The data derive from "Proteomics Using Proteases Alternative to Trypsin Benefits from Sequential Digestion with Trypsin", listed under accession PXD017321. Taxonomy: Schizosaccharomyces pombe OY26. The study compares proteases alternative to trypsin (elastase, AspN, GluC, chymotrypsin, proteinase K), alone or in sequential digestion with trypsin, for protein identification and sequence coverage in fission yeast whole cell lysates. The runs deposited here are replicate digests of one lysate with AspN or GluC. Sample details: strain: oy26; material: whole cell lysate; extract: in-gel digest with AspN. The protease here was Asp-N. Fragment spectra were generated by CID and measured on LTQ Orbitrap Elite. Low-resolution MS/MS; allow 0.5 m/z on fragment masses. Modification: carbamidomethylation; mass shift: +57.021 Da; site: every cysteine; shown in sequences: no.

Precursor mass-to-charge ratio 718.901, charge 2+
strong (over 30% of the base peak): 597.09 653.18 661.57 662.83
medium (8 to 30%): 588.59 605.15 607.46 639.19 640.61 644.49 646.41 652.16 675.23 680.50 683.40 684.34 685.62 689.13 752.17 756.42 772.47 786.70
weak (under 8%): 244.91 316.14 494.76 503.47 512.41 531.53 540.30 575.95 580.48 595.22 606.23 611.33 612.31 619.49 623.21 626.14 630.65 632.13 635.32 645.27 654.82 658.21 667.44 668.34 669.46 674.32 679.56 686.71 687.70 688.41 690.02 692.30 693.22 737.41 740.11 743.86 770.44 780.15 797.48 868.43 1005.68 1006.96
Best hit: DEAVHAEKRRLL
Match confidence: near certain
Theoretical neutral mass: 1435.7896 Da
Share of listed intensity explained: 42%
Backbone bonds with an ion: 5 of 11
Species: Schizosaccharomyces pombe
Precursor neutral mass: 1435.787 Da
Stretches of unproven order: E2-A3, V4-A6, K8-L11
Interpreted peaks: 316.14 (b3), 540.30 (y4-NH3), 597.09 (y10^2+ or b10^2+), 605.15 (b6-H2O), 606.23 (b6-H2O 13C), 623.21 (b6), 653.18 (b11^2+), 661.57 (y11^2+), 667.44 (y5-H2O), 668.34 (y5-H2O 13C), 685.62 (y5), 686.71 (y5 13C), 752.17 (b7), 797.48 (y6-NH3), 1005.68 (y8-NH3)